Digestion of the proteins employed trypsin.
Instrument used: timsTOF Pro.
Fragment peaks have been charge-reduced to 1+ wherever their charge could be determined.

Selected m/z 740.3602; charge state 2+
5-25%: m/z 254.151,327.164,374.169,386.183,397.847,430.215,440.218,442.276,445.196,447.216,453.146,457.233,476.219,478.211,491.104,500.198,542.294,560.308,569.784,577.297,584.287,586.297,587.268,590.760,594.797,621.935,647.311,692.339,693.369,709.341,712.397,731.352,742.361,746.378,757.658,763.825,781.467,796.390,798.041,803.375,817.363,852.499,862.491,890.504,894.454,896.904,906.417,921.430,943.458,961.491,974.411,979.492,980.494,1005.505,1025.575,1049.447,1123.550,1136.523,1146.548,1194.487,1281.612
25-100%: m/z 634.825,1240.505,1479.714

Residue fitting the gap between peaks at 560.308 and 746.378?
Measured gap 186.070 versus residue mass 186.079: a match to tryptophan (W).

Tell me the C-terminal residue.
Lysine, K.

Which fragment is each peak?
447.216 [y(4)] | 560.308 [y(5)] | 746.378 [y(6)] | 1123.550 [y(9)] | 1281.612 [y(11)] | 587.268 [b(6)] | 542.294 [y(5)-H2O] | 440.218 [b(5)-H2O] | 731.352 [precursor-H2O 2+] | 1479.714 [precursor]

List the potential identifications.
{"PTGTTEFWLGNEK": "99%"}

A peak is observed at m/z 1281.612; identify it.
The ion y(11) accounts for m/z 1281.612: the last 11 residues (GTTEFWLGNEK), charge 1+.